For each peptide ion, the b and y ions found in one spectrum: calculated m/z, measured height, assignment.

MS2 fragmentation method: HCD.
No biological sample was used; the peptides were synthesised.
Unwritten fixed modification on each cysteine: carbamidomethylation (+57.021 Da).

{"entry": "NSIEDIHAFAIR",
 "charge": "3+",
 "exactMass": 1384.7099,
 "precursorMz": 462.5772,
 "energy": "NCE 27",
 "peaks": [[175.119, 7, "y1"], [202.082, 18, "b2"], [288.203, 3, "y2"], [289.176, 1, "y5++"], [315.166, 5, "b3"], [357.706, 36, "y6++"], [359.240, 7, "y3"], [405.193, 1, "b7++"], [414.248, 37, "y7++"], [471.761, 30, "y8++"], [506.309, 19, "y4"], [536.283, 100, "y9++"], [559.236, 1, "b5"], [577.346, 42, "y5"], [592.825, 47, "y10++"], [636.341, 22, "y11++"], [714.405, 22, "y6"], [827.489, 3, "y7"], [942.516, 5, "y8"], [1071.558, 3, "y9"]]}

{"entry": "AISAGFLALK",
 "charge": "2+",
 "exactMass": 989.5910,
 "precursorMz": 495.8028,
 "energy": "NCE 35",
 "peaks": [[147.113, 68, "y1"], [185.128, 60, "b2"], [260.197, 19, "y2"], [272.160, 25, "b3"], [331.234, 21, "y3"], [444.318, 10, "y4"], [547.287, 18, "b6"], [648.408, 31, "y6"], [660.372, 10, "b7"], [719.445, 21, "y7"], [806.477, 100, "y8"]]}

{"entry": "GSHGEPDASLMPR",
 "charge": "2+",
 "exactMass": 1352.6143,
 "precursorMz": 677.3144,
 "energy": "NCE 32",
 "peaks": [[175.119, 9, "y1"], [272.172, 7, "y2"], [282.120, 21, "b3"], [339.141, 16, "b4"], [403.212, 2, "y3"], [468.184, 33, "b5"], [516.296, 3, "y4"], [603.328, 3, "y5"], [605.288, 40, "y11++"], [648.804, 6, "y12++"], [674.365, 32, "y6"], [789.392, 5, "y7"], [886.445, 100, "y8"], [1015.488, 14, "y9"], [1072.509, 58, "y10"]]}

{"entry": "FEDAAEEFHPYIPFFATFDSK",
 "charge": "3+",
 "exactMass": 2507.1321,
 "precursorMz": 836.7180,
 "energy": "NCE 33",
 "peaks": [[147.113, 11, "y1"], [234.145, 47, "y2"], [277.118, 64, "b2"], [349.172, 16, "y3"], [392.145, 50, "b3"], [496.240, 18, "y4"], [530.261, 10, "y9++"], [534.219, 6, "b5"], [597.288, 21, "y5"], [663.262, 9, "b6"], [668.325, 24, "y6"], [668.335, 24, "y11++"], [785.390, 7, "y13++"], [815.393, 24, "y7"], [923.446, 5, "y15++"], [962.462, 7, "y8"], [987.967, 9, "y16++"], [1023.486, 18, "y17++"], [1059.004, 14, "y18++"], [1059.515, 100, "y9"], [1116.518, 43, "y19++"], [1172.599, 13, "y10"], [1432.715, 59, "y12"]]}

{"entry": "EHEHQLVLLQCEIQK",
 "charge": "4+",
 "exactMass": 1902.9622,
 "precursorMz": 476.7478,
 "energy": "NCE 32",
 "peaks": [[147.113, 31, "y1"], [267.109, 3, "b2"], [275.171, 18, "y2"], [331.138, 20, "b5++"], [387.680, 60, "b6++"], [388.255, 22, "y3"], [437.214, 100, "b7++"], [493.756, 70, "b8++"], [517.298, 24, "y4"], [533.210, 7, "b4"], [550.298, 19, "b9++"], [614.328, 3, "b10++"], [661.269, 17, "b5"], [677.329, 56, "y5"], [774.353, 29, "b6"], [805.387, 4, "y6"], [873.421, 54, "b7"], [986.505, 31, "b8"], [1099.589, 3, "b9"]]}

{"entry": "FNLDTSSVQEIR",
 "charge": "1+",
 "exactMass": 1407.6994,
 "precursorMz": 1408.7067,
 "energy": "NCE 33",
 "peaks": [[175.119, 33, "y1"], [262.119, 10, "b2"], [288.203, 36, "y2"], [375.203, 3, "b3"], [417.246, 4, "y3"], [490.230, 8, "b4"], [545.304, 5, "y4"], [591.277, 5, "b5"], [644.373, 6, "y5"], [678.309, 2, "b6"], [731.405, 4, "y6"], [765.341, 3, "b7"], [818.437, 8, "y7"], [864.410, 2, "b8"], [919.484, 100, "y8"], [1034.511, 5, "y9"], [1121.511, 2, "b10"], [1147.595, 3, "y10"]]}

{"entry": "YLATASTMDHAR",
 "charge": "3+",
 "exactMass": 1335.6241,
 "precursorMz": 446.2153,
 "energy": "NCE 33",
 "peaks": [[175.119, 23, "y1"], [192.111, 4, "y3++"], [246.156, 17, "y2"], [249.625, 3, "y4++"], [277.155, 40, "b2"], [315.145, 8, "y5++"], [348.192, 5, "b3"], [365.669, 22, "y6++"], [383.215, 84, "y3"], [409.185, 40, "y7++"], [444.703, 30, "y8++"], [495.227, 19, "y9++"], [498.242, 43, "y4"], [520.277, 1, "b5"], [530.746, 13, "y10++"], [587.288, 1, "y11++"], [629.282, 54, "y5"], [730.330, 54, "y6"], [817.362, 100, "y7"], [888.399, 65, "y8"], [989.447, 12, "y9"], [1060.484, 3, "y10"]]}

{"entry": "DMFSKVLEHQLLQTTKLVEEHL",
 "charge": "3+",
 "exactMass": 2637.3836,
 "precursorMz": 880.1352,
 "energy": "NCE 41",
 "peaks": [[132.102, 29, "y1"], [247.075, 65, "b2"], [269.161, 100, "y2"], [394.143, 27, "b3"], [398.203, 22, "y3"], [481.175, 13, "b4"], [527.246, 19, "y4"], [544.266, 23, "b9++"], [608.295, 41, "b10++"], [626.314, 23, "y5"], [664.837, 14, "b11++"], [708.339, 22, "b6"], [821.423, 13, "b7"], [950.465, 15, "b8"], [968.541, 15, "y8"], [1069.589, 11, "y9"], [1087.524, 18, "b9"]]}

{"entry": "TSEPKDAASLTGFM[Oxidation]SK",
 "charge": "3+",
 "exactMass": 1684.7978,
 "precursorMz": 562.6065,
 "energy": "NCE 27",
 "peaks": [[147.113, 4, "y1"], [189.087, 14, "b2"], [234.145, 5, "y2"], [264.628, 1, "y4++"], [293.139, 1, "y5++"], [318.130, 4, "b3"], [343.663, 24, "y6++"], [365.174, 2, "b7++"], [381.180, 6, "y3"], [400.205, 5, "y7++"], [400.693, 3, "b8++"], [415.182, 1, "b4"], [443.721, 1, "y8++"], [444.209, 8, "b9++"], [479.239, 1, "y9++"], [500.751, 3, "b10++"], [528.249, 15, "y4"], [543.277, 1, "b5"], [551.275, 16, "b11++"], [579.786, 1, "b12++"], [585.270, 83, "y5"], [636.319, 2, "y12++"], [658.304, 2, "b6"], [684.845, 16, "y13++"], [686.318, 100, "y6"], [726.837, 1, "b14++"], [729.341, 9, "b7"], [749.366, 3, "y14++"], [792.882, 3, "y15++"], [799.402, 10, "y7"], [800.378, 19, "b8"], [886.434, 9, "y8"], [887.411, 39, "b9"], [957.471, 1, "y9"], [1000.495, 11, "b10"], [1028.508, 1, "y10"], [1143.535, 1, "y11"]]}

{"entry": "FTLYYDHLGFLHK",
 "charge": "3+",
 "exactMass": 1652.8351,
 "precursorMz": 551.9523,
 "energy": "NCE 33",
 "peaks": [[147.113, 79, "y1"], [249.123, 63, "b2"], [284.172, 43, "y2"], [397.256, 14, "y3"], [426.248, 20, "y7++"], [565.293, 57, "y9++"], [601.346, 69, "y5"], [646.825, 100, "y10++"], [703.367, 79, "y11++"], [714.430, 31, "y6"], [753.891, 34, "y12++"], [851.489, 30, "y7"], [966.516, 25, "y8"], [1129.579, 21, "y9"]]}

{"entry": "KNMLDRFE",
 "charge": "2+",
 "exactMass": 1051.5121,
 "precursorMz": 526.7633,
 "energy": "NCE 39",
 "peaks": [[148.060, 11, "y1"], [243.145, 9, "b2"], [295.129, 10, "y2"], [374.186, 5, "b3"], [379.703, 2, "b6++"], [451.230, 47, "y3"], [487.270, 3, "b4"], [566.257, 28, "y4"], [602.297, 4, "b5"], [679.341, 45, "y5"], [758.398, 1, "b6"], [810.381, 68, "y6"], [924.424, 100, "y7"]]}